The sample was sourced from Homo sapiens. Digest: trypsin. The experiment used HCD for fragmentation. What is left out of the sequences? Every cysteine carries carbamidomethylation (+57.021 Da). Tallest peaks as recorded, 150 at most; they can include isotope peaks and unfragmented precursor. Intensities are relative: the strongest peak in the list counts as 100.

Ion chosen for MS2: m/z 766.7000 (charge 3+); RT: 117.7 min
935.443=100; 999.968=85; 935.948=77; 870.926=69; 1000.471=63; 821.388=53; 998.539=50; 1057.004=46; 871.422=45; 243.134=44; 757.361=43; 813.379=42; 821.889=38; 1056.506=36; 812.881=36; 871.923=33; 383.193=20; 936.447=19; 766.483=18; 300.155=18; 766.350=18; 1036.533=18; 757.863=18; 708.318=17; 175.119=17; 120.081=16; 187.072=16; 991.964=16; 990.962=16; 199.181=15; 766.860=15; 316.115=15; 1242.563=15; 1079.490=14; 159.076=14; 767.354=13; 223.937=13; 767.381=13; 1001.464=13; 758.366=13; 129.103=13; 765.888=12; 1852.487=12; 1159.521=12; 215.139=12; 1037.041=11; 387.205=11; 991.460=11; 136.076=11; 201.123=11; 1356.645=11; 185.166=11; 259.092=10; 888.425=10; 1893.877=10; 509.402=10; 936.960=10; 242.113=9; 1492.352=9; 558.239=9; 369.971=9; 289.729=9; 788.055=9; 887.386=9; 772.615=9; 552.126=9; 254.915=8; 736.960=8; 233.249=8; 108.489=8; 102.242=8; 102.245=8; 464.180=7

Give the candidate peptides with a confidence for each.
ADLEEVQSALYNKEMECLR
P(correct): 99%

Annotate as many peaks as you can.
935.44 = y15 2+; 999.97 = y16 2+; 935.95 = y15 2+ isotope; 870.93 = y14 2+; 1000.47 = y16 2+ isotope; 821.39 = y13 2+; 871.42 = y14 2+ isotope; 243.13 = int LE; 757.36 = y12 2+; 813.38 = y13-NH3 2+ isotope; 821.89 = y13 2+ isotope; 812.88 = y13-NH3 2+; 871.92 = y14 2+ 2nd isotope; 936.45 = y15 2+ 2nd isotope; 300.16 = b3; 757.86 = y12 2+ isotope; 708.32 = y5; 175.12 = y1; 187.07 = b2; 991.96 = y16-H2O 2+ 2nd isotope; 990.96 = y16-H2O 2+; 1242.56 = y9; 1079.49 = y8; 159.08 = a2; 758.37 = y12 2+ 2nd isotope; 215.14 = int LE-CO; 991.46 = y16-H2O 2+ isotope; 136.08 = Y immonium; 259.09 = int EE; 558.24 = b5

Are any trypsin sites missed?
1 left uncut: after K13.

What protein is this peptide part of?
Kinesin-like protein KIF15 (KIF15, Q9NS87), residues 1268 to 1286.